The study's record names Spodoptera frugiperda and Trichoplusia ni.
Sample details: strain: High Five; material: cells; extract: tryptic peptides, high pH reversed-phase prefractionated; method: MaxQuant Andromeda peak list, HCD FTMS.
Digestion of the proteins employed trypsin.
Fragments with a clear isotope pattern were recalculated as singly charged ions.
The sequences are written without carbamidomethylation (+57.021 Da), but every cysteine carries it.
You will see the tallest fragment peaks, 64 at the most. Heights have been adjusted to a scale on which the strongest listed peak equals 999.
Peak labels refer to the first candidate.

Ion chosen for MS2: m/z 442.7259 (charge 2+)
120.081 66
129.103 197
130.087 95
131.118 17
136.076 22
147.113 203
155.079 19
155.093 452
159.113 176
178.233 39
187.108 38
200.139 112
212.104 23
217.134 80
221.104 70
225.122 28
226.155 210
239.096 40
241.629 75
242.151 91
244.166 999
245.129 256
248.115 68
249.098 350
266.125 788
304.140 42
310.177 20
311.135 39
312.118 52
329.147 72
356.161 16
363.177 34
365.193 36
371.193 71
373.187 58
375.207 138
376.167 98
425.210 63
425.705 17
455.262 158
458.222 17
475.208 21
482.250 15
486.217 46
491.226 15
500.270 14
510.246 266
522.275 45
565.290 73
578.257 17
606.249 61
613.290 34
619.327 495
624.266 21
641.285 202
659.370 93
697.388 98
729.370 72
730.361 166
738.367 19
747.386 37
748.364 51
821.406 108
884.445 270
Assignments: 147.11 is y1 | 244.17 is y2 | 375.21 is y3 | 522.28 is y4 | 619.33 is y5 | 747.39 is y6 | 266.13 is b2 | 363.18 is b3 | 510.25 is b4 | 641.29 is b5 | 129.10 is y1-H2O | 130.09 is y1-NH3 | 226.16 is y2-H2O | 730.36 is y6-NH3 | 248.12 is b2-H2O | 249.10 is b2-NH3 | 624.27 is b5-NH3 | 482.25 is a4 | 613.29 is a5 | 884.45 is precursor | 217.13 is internal PF-CO | 245.13 is internal PF | 373.19 is internal QPF | 376.17 is internal PFM | 120.08 is immonium F
What it could be: {"HQPFMPK": 0.99}
Mass error: -0.2 ppm
Explained intensity: 68%
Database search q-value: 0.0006
Protein match: Uncharacterized protein LOC113509034 isoform X3 (LOC113509034, A0A7E5X655)
Neutral mass: 883.437 Da
Stretches of unproven order: none